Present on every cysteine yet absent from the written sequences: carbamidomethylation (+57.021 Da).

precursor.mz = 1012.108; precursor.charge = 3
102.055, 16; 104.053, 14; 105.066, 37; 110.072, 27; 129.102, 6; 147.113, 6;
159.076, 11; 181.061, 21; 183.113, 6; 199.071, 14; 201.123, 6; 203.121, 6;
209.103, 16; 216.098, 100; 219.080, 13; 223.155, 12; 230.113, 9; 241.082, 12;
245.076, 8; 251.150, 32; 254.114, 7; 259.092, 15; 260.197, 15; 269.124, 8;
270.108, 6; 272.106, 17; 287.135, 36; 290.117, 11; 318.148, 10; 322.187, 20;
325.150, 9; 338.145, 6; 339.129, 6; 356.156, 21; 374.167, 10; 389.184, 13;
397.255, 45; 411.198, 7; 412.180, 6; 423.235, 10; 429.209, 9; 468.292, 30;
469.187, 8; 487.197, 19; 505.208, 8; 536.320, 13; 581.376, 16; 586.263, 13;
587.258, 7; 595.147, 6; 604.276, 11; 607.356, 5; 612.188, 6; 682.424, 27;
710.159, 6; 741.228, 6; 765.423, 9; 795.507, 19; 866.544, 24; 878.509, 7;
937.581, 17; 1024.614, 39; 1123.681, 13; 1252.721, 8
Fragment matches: 102.055 [imm. E], 104.053 [imm. M], 110.072 [imm. H], 129.102 [y1-H2O], 147.113 [y1], 159.076 [int(AS)], 199.071 [b2-NH3], 209.103 [int(AH)], 216.098 [b2], 219.080 [int(SM)], 223.155 [int(HL-CO)], 230.113 [int(SAA)], 241.082 [int(EE-H2O)], 245.076 [int(DE)], 251.150 [int(HL)], 259.092 [int(EE)], 260.197 [y2], 269.124 [b3-H2O], 270.108 [b3-NH3], 272.106 [int(ASM-H2O)], 287.135 [b3], 290.117 [int(ASM)], 318.148 [int(SMV)], 322.187 [int(LAH)], 356.156 [b4-H2O], 374.167 [b4], 389.184 [int(ASMV)], 397.255 [y3], 423.235 [int(TLAH)], 468.292 [y4], 487.197 [b5-H2O], 505.208 [b5], 581.376 [y5], 586.263 [b6-H2O], 604.276 [b6], 682.424 [y6], 795.507 [y7], 866.544 [y8], 937.581 [y9], 1024.614 [y10], 1123.681 [y11], 1252.721 [y12]
Leading candidate: SQASMVINS[+79.9663]DT[+79.9663]DDEEEVSAALTLAHLK (confidence 0.99)
PTMs: phosphorylation on S9 and phosphorylation on T11
Chemical formula: C119H198N32O54P2S
Intensity explained: 80%
Backbone bonds with an ion: 17 of 26
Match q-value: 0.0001
Species: Homo sapiens
Precursor neutral mass: 3033.302 Da
Stretches of unproven order: S1-Q2, I7-E15

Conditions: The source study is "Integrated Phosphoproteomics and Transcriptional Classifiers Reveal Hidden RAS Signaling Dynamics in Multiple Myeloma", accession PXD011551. Sample origin: Homo sapiens. Experimental condition: health: multiple myeloma; strain: MM.1S; extract: phosphopeptide enrichment (Fe3+-IMAC). Digested with trypsin. The fragmentation method was HCD, and the measurements were made on Q Exactive Plus.